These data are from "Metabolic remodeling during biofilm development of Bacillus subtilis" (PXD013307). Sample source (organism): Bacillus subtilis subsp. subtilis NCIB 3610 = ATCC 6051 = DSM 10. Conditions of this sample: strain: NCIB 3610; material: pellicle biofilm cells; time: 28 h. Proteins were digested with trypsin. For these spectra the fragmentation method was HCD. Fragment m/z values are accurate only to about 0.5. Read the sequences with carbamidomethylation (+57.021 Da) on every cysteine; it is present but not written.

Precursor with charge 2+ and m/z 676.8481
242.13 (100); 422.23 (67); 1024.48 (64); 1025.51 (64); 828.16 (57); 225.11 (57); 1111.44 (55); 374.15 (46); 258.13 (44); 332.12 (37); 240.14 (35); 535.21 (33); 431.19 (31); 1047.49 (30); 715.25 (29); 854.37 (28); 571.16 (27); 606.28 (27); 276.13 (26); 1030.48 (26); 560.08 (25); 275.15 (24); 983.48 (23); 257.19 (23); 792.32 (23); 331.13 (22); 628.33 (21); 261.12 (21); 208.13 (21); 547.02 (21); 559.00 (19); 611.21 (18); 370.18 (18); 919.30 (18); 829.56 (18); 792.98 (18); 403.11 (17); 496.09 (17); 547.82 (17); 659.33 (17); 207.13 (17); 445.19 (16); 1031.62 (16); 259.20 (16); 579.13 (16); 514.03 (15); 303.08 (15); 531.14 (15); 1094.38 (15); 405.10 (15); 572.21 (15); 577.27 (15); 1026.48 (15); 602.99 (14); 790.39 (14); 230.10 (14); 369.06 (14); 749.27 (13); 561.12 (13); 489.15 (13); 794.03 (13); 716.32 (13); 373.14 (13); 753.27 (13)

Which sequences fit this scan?
LQQETM[+15.9949]ALFQK (secure)

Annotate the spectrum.
b2 242.13
y3 422.23
b2-NH3 225.11
y9 1111.44
y2-NH3 258.13
y4 535.21
y7 854.37
y5 606.28
y2 275.15
y8 983.48
y2-H2O 257.19
b3 370.18
y6 753.27